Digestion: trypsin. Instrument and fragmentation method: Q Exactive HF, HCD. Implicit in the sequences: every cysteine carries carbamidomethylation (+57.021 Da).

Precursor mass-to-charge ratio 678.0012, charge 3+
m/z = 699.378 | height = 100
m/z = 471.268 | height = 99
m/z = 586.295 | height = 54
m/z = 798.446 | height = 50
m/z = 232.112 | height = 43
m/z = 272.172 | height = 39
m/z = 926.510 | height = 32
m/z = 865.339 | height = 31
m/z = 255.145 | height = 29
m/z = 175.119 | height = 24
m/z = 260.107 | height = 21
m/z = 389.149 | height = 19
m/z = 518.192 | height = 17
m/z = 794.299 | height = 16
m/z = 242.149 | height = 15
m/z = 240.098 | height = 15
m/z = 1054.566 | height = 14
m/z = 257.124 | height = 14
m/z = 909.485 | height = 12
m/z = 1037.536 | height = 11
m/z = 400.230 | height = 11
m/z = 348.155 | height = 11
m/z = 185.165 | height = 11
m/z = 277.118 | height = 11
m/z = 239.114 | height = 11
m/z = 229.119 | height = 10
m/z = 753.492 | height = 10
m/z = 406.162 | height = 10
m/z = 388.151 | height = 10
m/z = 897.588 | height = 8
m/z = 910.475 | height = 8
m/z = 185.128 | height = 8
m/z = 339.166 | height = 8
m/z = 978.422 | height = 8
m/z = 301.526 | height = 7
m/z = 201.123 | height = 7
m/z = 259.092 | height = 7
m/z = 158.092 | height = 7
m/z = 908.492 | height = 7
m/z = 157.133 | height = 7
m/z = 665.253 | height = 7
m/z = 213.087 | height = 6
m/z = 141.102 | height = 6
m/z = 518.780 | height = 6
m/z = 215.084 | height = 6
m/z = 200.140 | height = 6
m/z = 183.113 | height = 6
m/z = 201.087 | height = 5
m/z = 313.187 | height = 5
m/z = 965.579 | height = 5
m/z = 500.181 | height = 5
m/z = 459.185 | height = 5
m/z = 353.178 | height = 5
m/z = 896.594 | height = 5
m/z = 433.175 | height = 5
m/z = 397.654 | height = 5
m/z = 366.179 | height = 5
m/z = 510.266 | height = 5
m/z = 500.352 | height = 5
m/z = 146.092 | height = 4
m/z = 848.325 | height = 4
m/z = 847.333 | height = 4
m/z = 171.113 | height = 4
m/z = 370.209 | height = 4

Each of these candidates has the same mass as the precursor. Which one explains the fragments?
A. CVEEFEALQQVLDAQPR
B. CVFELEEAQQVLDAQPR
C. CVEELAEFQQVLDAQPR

Option A, CVEEFEALQQVLDAQPR.

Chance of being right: 99%
Assignments:
internal AL-CO 157.13
y1-NH3 158.09
y1 175.12
internal AL 185.13
internal EA 201.09
internal VE-CO 201.12
internal VE 229.12
a2 232.11
internal LQ 242.15
y2-NH3 255.15
internal QQ 257.12
internal EE 259.09
b2 260.11
y2 272.17
internal EF 277.12
internal ALQ 313.19
internal FEA 348.16
internal LQQ 370.21
internal EEF-H2O 388.15
b3 389.15
y3 400.23
internal EEF 406.16
y4 471.27
b4-H2O 500.18
b4 518.19
y9-H2O²⁺ 518.78
y5 586.30
y6 699.38
b6 794.30
y7 798.45
b7-H2O 847.33
b7 865.34
y8-H2O 908.49
y8-NH3 909.49
y8 926.51
b8 978.42
y9-NH3 1037.54
y9 1054.57